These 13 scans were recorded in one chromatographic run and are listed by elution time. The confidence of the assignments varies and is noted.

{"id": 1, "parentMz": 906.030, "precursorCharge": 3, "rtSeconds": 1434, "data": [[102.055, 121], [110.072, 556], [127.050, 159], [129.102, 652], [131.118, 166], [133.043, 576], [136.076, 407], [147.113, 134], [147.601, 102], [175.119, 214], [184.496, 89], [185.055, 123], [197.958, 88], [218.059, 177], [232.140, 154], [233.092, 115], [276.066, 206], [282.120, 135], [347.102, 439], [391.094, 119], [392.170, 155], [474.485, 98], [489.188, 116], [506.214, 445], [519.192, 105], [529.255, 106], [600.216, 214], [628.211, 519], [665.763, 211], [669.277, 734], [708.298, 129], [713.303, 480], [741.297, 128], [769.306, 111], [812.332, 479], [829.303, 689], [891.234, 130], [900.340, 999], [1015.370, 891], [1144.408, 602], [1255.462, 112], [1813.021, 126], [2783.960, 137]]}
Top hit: C[+57.0215]GESGHLAKDC[+57.0215]DLQEDAC[+57.0215]YNC[+57.0215]GR selected as M+1 90%
Matched intensity: 78%
Annotated peaks: 900.340 y7+; 1015.370 y8+; 669.277 y5+; 829.303 y6+; 1144.408 y9+; 133.043 a1+; 110.072 immonium H; 628.211 b6+; 713.303 b13-H2O++; 812.332 b8+; 506.214 y4+; 347.102 b3+; 136.076 immonium Y; 175.119 y1+; 600.216 a6+; 665.763 b12++; 276.066 DC[+57.0215] internal; 218.059 b2+; 392.170 y3+; 232.140 y2+; 282.120 SGH internal; 741.297 b7+; 102.055 immonium E; 489.188 y4-NH3+; 1255.462 y10-NH3+

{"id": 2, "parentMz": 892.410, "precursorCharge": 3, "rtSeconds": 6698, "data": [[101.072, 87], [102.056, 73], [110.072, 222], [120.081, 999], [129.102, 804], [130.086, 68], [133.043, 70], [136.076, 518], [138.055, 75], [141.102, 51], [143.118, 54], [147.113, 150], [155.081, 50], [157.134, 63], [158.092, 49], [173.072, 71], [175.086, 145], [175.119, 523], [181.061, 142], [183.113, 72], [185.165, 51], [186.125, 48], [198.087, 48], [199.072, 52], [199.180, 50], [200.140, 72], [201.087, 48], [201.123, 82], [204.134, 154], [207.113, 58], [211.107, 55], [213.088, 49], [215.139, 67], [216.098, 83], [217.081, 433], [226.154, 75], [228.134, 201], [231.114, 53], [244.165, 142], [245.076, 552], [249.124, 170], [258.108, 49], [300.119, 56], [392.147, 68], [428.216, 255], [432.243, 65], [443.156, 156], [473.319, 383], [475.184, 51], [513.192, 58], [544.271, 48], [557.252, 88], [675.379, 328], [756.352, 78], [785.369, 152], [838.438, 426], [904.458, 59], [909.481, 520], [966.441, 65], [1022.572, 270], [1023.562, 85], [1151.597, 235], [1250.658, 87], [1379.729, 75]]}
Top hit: DEFTN[+0.9840]TC[+57.0215]PSDKEVEIAYSDVAKR 95%
Matched intensity: 60%
Annotated peaks: 120.081 immonium F; 245.076 b2+; 175.119 y1+; 909.481 y8+; 136.076 immonium Y; 217.081 a2+; 838.438 y7+; 473.319 y4+; 675.379 y6+; 1022.572 y9+; 428.216 PSDK internal; 1151.597 y10+; 249.124 FT internal; 1250.658 y11+; 1379.729 y12+; 102.056 immonium E; 200.140 AK internal; 133.043 immonium C(cam); 392.147 b3+; 300.119 PSD internal; 231.114 FT-H2O internal; 475.184 b4-H2O+; 158.092 y1-NH3+

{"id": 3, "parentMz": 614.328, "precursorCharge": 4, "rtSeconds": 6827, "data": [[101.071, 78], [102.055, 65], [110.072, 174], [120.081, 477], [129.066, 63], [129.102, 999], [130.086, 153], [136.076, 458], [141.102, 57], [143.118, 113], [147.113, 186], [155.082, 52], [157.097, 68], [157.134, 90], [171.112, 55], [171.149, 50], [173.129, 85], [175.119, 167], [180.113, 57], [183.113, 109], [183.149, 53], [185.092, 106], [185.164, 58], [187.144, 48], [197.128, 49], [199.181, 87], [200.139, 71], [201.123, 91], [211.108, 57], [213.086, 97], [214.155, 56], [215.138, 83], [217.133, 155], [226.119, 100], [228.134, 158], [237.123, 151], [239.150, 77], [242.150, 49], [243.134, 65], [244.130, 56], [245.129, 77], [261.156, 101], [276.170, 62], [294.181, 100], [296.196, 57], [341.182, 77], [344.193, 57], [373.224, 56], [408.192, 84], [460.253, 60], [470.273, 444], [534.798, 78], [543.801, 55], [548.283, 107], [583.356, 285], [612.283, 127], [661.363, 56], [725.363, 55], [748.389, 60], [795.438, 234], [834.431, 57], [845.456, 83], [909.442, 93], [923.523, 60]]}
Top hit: VRVDLPDKYPFKSPSIGFM[+15.9949]NK 99%
Matched intensity: 58%
Annotated peaks: 129.102 y1-H2O+; 120.081 b2-NH3++; 136.076 immonium Y; 470.273 b4+; 583.356 b5+; 795.438 b7+; 147.113 y1+; 130.086 y1-NH3+; 612.283 y5+; 548.283 y5-CH4SO+; 261.156 y2+; 909.442 y8+; 408.192 y3+; 845.456 y8-CH4SO+; 534.798 b9-H2O++; 341.182 PDK internal; 239.150 b2-NH3+; 923.523 b8+; 460.253 PFKS internal; 344.193 y3-CH4SO+; 661.363 y6-CH4SO+; 244.130 y2-NH3+; 373.224 PFK internal; 543.801 b9++; 725.363 y6+

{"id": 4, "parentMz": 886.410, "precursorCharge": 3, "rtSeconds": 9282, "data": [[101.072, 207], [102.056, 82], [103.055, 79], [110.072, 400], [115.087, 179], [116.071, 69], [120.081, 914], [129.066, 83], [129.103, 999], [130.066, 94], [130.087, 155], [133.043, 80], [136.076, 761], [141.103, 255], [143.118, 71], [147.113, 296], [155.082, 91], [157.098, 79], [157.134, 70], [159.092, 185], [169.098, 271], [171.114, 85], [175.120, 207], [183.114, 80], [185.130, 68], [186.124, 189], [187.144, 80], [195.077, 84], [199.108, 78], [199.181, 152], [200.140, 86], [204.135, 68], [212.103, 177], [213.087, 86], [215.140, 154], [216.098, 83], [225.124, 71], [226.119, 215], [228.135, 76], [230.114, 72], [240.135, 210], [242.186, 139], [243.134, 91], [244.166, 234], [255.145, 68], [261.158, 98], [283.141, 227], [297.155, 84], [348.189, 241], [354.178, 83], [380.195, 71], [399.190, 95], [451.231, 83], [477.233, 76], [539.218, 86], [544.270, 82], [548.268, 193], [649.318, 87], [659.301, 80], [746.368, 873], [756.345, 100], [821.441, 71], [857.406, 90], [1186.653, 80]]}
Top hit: LKFYFN[+0.9840]GEYAGFDETQPTAESGGK 45% or LKFYFNGEYAGFDETQPTAESGGK selected as M+1 40% or LKFYFNGEYAGFDETQ[+0.9840]PTAESGGK 5%
Annotated peaks (top candidate): 129.103 y1-H2O+; 120.081 immonium F; 746.368 y8+; 136.076 immonium Y; 147.113 y1+; 348.189 y4+; 101.072 immonium Q; 548.268 y6+; 186.124 b3-H2O++; 130.087 y1-NH3+; 242.186 b2+; 261.158 y3+; 399.190 PTAE internal; 857.406 y9-NH3+; 649.318 y7+; 102.056 immonium E; 477.233 y5+; 230.114 y5-H2O++; 204.135 y2+

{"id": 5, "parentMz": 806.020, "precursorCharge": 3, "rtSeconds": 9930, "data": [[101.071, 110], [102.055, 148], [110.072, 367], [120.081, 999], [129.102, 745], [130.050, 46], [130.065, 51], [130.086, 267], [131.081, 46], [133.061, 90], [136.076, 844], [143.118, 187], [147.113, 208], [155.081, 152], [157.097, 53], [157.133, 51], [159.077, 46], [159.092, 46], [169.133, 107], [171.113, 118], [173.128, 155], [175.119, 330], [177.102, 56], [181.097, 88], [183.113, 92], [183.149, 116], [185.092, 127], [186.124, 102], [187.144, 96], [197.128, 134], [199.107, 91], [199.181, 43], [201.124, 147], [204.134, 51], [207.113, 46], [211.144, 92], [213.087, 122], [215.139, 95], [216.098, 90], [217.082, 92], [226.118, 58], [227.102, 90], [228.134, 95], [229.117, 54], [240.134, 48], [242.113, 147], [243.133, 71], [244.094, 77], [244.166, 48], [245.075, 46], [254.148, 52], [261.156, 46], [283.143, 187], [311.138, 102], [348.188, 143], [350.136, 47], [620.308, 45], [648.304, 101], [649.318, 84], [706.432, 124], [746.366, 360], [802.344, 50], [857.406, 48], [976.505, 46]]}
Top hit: FYFNGEYAGFDETQPTAESGGK selected as M+1 90%
Matched intensity: 50%
Annotated peaks: 120.081 immonium F; 136.076 immonium Y; 129.102 y1-H2O+; 746.366 y8+; 130.086 y1-NH3+; 147.113 y1+; 283.143 a2+; 102.055 immonium E; 348.188 y4+; 101.071 immonium Q; 311.138 b2+; 186.124 y2-H2O+; 649.318 y7+; 204.134 y2+; 857.406 y9-NH3+; 350.136 GEY internal; 261.156 y3+; 131.081 y3++

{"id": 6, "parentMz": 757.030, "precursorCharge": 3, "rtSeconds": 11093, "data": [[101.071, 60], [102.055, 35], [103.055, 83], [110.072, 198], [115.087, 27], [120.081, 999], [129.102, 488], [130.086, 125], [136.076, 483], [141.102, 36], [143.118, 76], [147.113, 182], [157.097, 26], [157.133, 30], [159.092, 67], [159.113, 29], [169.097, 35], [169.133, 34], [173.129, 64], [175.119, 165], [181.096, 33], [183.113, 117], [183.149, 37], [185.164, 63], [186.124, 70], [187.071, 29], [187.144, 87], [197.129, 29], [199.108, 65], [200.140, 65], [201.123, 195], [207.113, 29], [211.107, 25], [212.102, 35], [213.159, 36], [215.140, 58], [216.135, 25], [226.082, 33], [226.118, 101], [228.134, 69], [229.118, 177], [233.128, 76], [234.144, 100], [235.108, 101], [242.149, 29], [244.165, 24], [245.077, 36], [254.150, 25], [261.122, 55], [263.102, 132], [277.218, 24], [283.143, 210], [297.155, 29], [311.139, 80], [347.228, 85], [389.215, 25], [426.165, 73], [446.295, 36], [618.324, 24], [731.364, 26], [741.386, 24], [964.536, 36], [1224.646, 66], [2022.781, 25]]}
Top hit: IDFYFDEN[+0.9840]PYFENKVLSK 80% or IDFYFDENPYFENKVLSK selected as M+1 10%
The 1 Da shift has two readings: isotope or deamidation.
Annotated peaks (top candidate): 120.081 immonium F; 129.102 y1-H2O+; 136.076 immonium Y; 283.143 FY-CO internal; 201.123 a2+; 147.113 y1+; 229.118 b2+; 263.102 DF internal; 130.086 y1-NH3+; 235.108 DF-CO internal; 234.144 y2+; 347.228 y3+; 311.139 FY internal; 233.128 PY-CO internal; 426.165 DFY internal; 1224.646 y10+; 185.164 VL-CO internal; 215.140 y4-NH3++; 261.122 PY internal; 446.295 y4+; 245.077 DE internal; 213.159 VL internal; 964.536 y8+; 102.055 immonium E; 216.135 y2-H2O+; 211.107 b2-H2O+

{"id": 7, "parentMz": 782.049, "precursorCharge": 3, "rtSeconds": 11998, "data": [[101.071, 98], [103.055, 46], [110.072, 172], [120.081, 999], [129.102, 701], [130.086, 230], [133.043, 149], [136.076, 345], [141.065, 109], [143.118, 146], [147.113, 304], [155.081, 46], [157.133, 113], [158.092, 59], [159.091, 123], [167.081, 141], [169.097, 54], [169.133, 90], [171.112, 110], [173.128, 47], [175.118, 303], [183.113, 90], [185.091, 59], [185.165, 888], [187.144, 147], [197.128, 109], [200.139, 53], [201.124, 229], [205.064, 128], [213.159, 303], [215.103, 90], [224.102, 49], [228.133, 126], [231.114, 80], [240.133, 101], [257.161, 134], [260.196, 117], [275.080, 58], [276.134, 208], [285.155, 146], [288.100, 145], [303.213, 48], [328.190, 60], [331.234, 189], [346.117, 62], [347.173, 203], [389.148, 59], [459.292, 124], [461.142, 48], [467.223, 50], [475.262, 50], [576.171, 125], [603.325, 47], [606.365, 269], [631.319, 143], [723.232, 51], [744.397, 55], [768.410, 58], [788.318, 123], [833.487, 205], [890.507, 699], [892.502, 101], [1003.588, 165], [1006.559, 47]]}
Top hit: IVDDC[+57.0215]GGAFTM[+15.9949]GTIGGGIFQAIK 99%
Matched intensity: 65%
Annotated peaks: 120.081 immonium F; 185.165 a2+; 129.102 y1-H2O+; 890.507 y9+; 147.113 y1+; 213.159 b2+; 606.365 y5+; 130.086 y1-NH3+; 276.134 FQ internal; 833.487 y8+; 347.173 FQA internal; 331.234 y3+; 1003.588 y10+; 133.043 immonium C(cam); 285.155 IGGG internal; 143.118 IG-CO internal; 205.064 M[+15.9949]G internal; 228.133 IGG internal; 459.292 y4+; 788.318 b8+; 260.196 y2+; 171.112 IG internal; 101.071 immonium Q; 215.103 VD internal; 346.117 C[+57.0215]GGA internal; 328.190 b3+; 275.080 C[+57.0215]GG internal

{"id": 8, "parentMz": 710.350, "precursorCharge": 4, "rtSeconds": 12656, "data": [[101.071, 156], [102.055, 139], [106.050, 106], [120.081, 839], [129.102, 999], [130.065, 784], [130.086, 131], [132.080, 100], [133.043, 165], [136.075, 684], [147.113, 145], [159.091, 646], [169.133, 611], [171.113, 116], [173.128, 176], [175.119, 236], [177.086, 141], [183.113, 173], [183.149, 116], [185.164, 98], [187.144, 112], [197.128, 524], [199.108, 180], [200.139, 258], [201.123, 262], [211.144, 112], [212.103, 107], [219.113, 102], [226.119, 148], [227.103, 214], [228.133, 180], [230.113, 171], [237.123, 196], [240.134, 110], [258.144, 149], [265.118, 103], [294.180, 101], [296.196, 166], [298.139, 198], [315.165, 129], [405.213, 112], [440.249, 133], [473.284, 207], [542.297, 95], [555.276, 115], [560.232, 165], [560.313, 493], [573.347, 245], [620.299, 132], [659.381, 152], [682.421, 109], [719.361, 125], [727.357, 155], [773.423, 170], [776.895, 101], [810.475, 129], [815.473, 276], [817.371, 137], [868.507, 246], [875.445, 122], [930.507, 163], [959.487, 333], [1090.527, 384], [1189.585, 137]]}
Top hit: KEPEAFDWSPVVTYVC[+57.0215]DLEGNRVK 90%
Matched intensity: 43%
Annotated peaks: 129.102 y1-H2O+; 120.081 immonium F; 136.075 immonium Y; 159.091 immonium W; 1090.527 y9+; 815.473 y7+; 573.347 y5+; 298.139 PEA internal; 296.196 PVV internal; 133.043 immonium C(cam); 560.232 PEAFD internal; 930.507 y8+; 727.357 y12++; 258.144 b2+; 147.113 y1+; 102.055 immonium E; 817.371 b7+; 1189.585 y10+; 130.086 y1-NH3+; 555.276 b5+; 240.134 b2-H2O+; 776.895 y13++

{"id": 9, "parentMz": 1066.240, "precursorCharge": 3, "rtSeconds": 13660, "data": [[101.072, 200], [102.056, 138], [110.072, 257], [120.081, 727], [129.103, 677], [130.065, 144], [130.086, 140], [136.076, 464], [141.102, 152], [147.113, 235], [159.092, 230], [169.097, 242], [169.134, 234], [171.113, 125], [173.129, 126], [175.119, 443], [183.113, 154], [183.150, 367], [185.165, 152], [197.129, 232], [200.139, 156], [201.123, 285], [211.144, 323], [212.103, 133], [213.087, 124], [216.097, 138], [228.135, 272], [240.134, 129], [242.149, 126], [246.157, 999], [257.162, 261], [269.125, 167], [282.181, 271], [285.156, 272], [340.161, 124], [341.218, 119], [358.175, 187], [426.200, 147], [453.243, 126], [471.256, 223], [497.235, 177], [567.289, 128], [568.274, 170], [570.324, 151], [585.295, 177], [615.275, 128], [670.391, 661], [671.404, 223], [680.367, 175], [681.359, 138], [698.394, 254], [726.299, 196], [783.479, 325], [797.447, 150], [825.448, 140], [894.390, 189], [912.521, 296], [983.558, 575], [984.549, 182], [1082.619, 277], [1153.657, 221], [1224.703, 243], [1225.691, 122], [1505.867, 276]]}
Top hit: QVSGAAALVPAPSGPDSGQPLAAAVAELPVLDAR selected as M+1 90%
Matched intensity: 57%
Annotated peaks: 246.157 y2+; 670.391 y6+; 983.558 y9+; 175.119 y1+; 183.150 PL-CO internal; 783.479 y7+; 211.144 PL internal; 912.521 y8+; 1082.619 y10+; 1505.867 y15+; 228.135 b2+; 282.181 PLA internal; 698.394 b8+; 1224.703 y12+; 169.097 PA internal; 169.134 VP-CO internal; 197.129 VP internal; 1153.657 y11+; 101.072 a1+; 497.235 b6-NH3+; 585.295 b7+; 680.367 b8-H2O+; 568.274 b7-NH3+; 200.139 a2+; 141.102 PA-CO internal; 797.447 b9+; 426.200 b5-NH3+; 681.359 b8-NH3+; 216.097 SGA internal; 102.056 immonium E; 567.289 b7-H2O+; 242.149 AAV internal; 171.113 AV internal; 213.087 PD internal

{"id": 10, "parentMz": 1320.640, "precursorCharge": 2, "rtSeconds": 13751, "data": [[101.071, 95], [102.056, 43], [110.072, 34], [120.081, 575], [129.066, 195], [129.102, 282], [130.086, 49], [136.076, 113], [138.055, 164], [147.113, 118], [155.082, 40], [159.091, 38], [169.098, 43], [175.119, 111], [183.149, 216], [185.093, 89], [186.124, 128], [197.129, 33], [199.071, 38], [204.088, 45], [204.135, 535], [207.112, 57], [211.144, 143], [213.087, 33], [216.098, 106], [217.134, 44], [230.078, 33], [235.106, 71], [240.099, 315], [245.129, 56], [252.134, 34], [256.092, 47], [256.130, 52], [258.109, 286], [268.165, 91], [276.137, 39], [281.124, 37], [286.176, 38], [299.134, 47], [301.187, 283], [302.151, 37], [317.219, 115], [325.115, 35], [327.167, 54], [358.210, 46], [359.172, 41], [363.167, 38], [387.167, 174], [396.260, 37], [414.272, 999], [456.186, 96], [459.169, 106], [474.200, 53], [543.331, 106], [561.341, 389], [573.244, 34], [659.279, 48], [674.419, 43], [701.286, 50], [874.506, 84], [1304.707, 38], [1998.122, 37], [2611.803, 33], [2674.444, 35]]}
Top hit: EQFSQGSPSNC[+57.0215]LETSLAEIFPLGK selected as M+1 90%
Matched intensity: 73%
Annotated peaks: 414.272 y4+; 120.081 immonium F; 204.135 y2+; 561.341 y5+; 240.099 b2-H2O+; 258.109 b2+; 129.102 y1-H2O+; 183.149 PL-CO internal; 387.167 b3-H2O+; 211.144 PL internal; 186.124 y2-H2O+; 147.113 y1+; 317.219 y3+; 216.098 SQ internal; 459.169 PSNC[+57.0215] internal; 101.071 immonium Q; 268.165 PLG internal; 185.093 SP internal; 874.506 y8+; 245.129 FP internal; 474.200 b4-H2O+; 130.086 y1-NH3+; 659.279 b6-H2O+; 299.134 PSN internal; 358.210 IFP internal; 217.134 FP-CO internal; 102.056 a1+; 674.419 y6+; 276.137 QF internal; 1304.707 y12+; 363.167 QFS internal; 281.124 PSN-H2O internal; 396.260 y4-H2O+

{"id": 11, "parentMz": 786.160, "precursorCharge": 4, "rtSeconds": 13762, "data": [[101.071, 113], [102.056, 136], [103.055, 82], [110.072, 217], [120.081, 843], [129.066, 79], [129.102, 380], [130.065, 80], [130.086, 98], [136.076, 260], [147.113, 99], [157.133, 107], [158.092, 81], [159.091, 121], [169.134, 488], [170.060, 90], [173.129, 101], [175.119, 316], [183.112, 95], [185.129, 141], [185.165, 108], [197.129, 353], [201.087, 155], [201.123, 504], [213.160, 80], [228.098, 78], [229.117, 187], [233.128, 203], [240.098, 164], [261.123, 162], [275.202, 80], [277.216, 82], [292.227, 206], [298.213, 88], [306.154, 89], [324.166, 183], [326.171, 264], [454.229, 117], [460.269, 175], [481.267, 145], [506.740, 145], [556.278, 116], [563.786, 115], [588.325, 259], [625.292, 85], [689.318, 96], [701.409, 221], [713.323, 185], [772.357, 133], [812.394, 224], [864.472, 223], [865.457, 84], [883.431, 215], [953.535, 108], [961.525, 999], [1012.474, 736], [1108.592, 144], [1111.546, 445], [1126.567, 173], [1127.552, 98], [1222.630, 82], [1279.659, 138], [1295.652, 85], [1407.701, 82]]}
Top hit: SVHPYEVAEVIALPVEQGNFPYLQWVR selected as M+1 90%
Matched intensity: 80%
Annotated peaks: 961.525 y7+; 120.081 immonium F; 1012.474 b9+; 201.123 EV-CO internal; 169.134 PV-CO internal; 1111.546 b10+; 197.129 PV internal; 175.119 y1+; 326.171 PVE internal; 136.076 immonium Y; 588.325 y4+; 812.394 b7+; 864.472 y6+; 701.409 y5+; 110.072 immonium H; 883.431 b8+; 233.128 PY-CO internal; 229.117 EV internal; 713.323 b6+; 324.166 b3+; 460.269 y3+; 261.123 PY internal; 201.087 AE internal; 481.267 y7++; 506.740 b9++; 1108.592 y8+; 185.129 IA internal; 1279.659 y10+; 102.056 immonium E; 159.091 immonium W; 454.229 PVEQ internal; 556.278 b10++; 101.071 immonium Q; 185.165 VI-CO internal; 157.133 IA-CO internal; 689.318 PYEVAE internal; 306.154 b3-H2O+; 298.213 IAL internal; 1295.652 b12+; 625.292 PVEQGN internal; 1222.630 y9+; 158.092 y1-NH3+; 213.160 VI internal

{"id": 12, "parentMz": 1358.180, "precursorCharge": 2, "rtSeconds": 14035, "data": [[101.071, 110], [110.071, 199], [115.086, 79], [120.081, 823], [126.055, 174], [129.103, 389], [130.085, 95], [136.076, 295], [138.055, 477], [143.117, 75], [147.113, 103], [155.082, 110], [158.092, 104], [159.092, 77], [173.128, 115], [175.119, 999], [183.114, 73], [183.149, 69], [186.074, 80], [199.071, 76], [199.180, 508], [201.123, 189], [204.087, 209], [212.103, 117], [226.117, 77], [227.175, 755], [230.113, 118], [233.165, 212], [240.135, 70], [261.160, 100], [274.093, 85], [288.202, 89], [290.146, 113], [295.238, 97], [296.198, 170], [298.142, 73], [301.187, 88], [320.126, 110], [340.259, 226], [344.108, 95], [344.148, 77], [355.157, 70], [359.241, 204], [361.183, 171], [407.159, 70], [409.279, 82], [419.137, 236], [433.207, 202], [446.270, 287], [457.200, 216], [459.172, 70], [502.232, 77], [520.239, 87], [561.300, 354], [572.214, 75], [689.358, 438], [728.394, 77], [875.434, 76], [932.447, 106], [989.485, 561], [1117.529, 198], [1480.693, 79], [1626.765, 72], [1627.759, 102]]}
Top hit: LLLFGDSITQFSFQQGGWGASLADR selected as M+1 45% or LLLFGDSITQFSFQ[+0.9840]QGGWGASLADR 35% or LLLFGDSITQ[+0.9840]FSFQQGGWGASLADR 10%
Annotated peaks (top candidate): 175.119 y1+; 120.081 immonium F; 227.175 b2+; 989.485 y10+; 199.180 a2+; 689.358 y7+; 561.300 y5+; 340.259 b3+; 233.165 LF-CO internal; 433.207 LFGD internal; 1117.529 y11+; 201.123 SI internal; 361.183 y3+; 230.113 TQ internal; 212.103 TQ-H2O internal; 173.128 SI-CO internal; 290.146 y2+; 101.071 immonium Q; 320.126 FGD internal; 158.092 y1-NH3+; 1627.759 y15+ isotope; 261.160 LF internal; 728.394 b7-H2O+; 159.092 immonium W; 875.434 y8+; 183.114 SI-H2O internal; 1626.765 y15+; 407.159 FGDS internal

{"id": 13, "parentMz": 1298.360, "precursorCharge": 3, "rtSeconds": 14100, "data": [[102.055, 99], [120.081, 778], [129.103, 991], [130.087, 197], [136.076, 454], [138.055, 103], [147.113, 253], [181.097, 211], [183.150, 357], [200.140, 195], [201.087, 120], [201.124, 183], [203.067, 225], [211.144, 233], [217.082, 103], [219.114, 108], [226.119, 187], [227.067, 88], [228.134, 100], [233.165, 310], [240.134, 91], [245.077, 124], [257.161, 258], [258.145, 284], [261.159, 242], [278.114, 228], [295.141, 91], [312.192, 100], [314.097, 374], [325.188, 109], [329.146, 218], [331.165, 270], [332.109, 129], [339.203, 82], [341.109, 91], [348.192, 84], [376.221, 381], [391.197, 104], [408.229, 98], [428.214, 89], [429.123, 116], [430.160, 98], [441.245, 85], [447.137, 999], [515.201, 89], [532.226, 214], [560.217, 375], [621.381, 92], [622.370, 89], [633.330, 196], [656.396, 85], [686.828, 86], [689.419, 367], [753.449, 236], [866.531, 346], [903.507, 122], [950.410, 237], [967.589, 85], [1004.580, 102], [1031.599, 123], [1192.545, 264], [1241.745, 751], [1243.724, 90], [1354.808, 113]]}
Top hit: DSEDIYNLKNPTLFIFAENDVVIPLKDVSLLTQK selected as M+1 85%
Matched intensity: 81%
Annotated peaks: 447.137 b4+; 129.103 y1-H2O+; 120.081 immonium F; 1241.745 y11+; 136.076 immonium Y; 376.221 y3+; 560.217 b5+; 314.097 b3-H2O+; 689.419 y6+; 183.150 IP-CO internal; 233.165 LF-CO internal; 258.145 y2-NH3+; 1192.545 b10+; 257.161 y2-H2O+; 147.113 y1+; 261.159 LF internal; 950.410 b8+; 211.144 IP internal; 278.114 YN internal; 203.067 b2+; 329.146 NDV internal; 532.226 a5+; 130.087 y1-NH3+; 200.140 NL-CO internal; 201.124 SL internal; 332.109 b3+; 245.077 ED internal; 1031.599 y9+; 903.507 y8+; 201.087 AE internal; 429.123 b4-H2O+; 1354.808 y12+; 219.114 FA internal; 391.197 IYN internal; 217.082 SE internal; 312.192 PTL internal; 228.134 NL internal; 102.055 immonium E; 408.229 FIF internal; 430.160 AEND internal; 621.381 y11++; 428.214 NDVV internal; 227.067 ED-H2O internal; 686.828 b12-H2O++; 441.245 KNPT internal

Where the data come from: Sample: Homo sapiens. Sample details: strain: HUVEC (primary human umbilical vein endothelial cells); material: endothelial cells; treatment: interleukin 1-beta; extract: cytoplasmic fraction; method: Q Exactive, data-dependent acquisition, label-free. Proteins were digested with trypsin. MS/MS fragmentation: HCD.